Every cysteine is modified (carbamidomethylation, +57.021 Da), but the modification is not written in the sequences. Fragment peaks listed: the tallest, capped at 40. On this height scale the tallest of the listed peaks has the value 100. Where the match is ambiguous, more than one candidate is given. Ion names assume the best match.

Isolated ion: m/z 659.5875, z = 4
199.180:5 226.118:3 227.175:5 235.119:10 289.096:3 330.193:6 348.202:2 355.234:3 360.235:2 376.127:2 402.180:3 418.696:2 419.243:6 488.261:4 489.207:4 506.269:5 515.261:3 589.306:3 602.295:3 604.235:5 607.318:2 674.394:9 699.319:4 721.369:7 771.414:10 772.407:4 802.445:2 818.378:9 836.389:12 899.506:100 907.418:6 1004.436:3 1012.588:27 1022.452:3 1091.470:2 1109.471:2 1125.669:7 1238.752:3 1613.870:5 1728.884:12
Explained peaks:
- 360.235: y(3)
- 674.394: y(6)
- 802.445: y(7)
- 899.506: y(8)
- 1012.588: y(9)
- 1125.669: y(10)
- 1238.752: y(11)
- 1613.870: y(14)
- 1728.884: y(15)
- 235.119: b(2)
- 348.202: b(3)
- 419.243: b(4)
- 506.269: b(5)
- 607.318: b(6)
- 721.369: b(7)
- 836.389: b(8)
- 418.696: b(8)(2+)
- 907.418: b(9)
- 1022.452: b(10)
- 1109.471: b(11)
- 330.193: b(3)-18
- 488.261: b(5)-18
- 589.306: b(6)-18
- 818.378: b(8)-18
- 1004.436: b(10)-18
- 1091.470: b(11)-18
- 199.180: int(LI-28)
- 226.118: int(PQ)
- 227.175: int(LI)
- 289.096: int(CQ)
- 355.234: int(QLI)
- 376.127: int(SCQ)
- 402.180: int(CQL)
- 489.207: int(SCQL)
- 515.261: int(CQLI)
Plausible peptides:
1) HPLASTNDADSCQLIIPQSQVGRK (confidence 99%)
Formula: C110H183N35O38S; Calculated monoisotopic mass: 2634.3184 Da; Precursor mass error: +0.9 ppm; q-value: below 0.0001; Organism: Sordaria macrospora

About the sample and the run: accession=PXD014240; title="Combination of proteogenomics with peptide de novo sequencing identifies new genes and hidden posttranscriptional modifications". Sample organism: Sordaria macrospora. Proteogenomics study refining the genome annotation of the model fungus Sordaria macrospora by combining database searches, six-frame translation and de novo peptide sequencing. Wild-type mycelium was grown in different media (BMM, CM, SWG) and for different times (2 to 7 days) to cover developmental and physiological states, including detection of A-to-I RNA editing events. Digest: trypsin.